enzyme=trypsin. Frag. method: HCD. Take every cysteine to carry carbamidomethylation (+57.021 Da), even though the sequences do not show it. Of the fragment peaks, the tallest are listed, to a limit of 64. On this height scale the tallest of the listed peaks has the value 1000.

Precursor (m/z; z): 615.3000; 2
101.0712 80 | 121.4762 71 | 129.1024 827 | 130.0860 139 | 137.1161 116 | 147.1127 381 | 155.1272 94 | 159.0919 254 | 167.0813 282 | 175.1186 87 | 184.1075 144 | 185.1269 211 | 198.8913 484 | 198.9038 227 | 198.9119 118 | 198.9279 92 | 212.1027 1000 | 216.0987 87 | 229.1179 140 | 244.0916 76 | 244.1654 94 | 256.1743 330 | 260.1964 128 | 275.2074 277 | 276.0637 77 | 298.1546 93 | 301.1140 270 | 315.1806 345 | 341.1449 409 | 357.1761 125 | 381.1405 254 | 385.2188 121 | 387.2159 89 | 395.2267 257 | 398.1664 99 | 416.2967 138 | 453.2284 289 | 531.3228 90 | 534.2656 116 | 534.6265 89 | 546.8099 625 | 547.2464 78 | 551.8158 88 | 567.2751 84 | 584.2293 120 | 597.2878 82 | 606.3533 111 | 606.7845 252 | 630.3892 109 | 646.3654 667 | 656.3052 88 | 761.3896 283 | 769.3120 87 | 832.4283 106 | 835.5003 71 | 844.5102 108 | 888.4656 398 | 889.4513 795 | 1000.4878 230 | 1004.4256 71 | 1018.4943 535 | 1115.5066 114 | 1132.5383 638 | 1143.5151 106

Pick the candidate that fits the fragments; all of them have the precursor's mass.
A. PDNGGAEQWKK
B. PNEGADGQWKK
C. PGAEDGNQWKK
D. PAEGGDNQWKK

(B)
The number of matched b and y ions is 4 for A, 13 for B, 4 for C and 4 for D.

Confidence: confident, 99%
Fragment annotation:
mz,ion
147.11,y1
275.21,y2
646.37,y5
761.39,y6
832.43,y7
889.45,y8
1018.49,y9
1132.54,y10
212.10,b2
341.14,b3
398.17,b4
584.23,b6
769.31,b8
129.10,y1-18
130.09,y1-17
1000.49,y9-18
1115.51,y10-17
381.14,b4-17
184.11,a2
606.78,precursor-17^2
216.10,int NE-28
244.09,int NE
301.11,int NEG
315.18,int WK
101.07,imm. Q
159.09,imm. W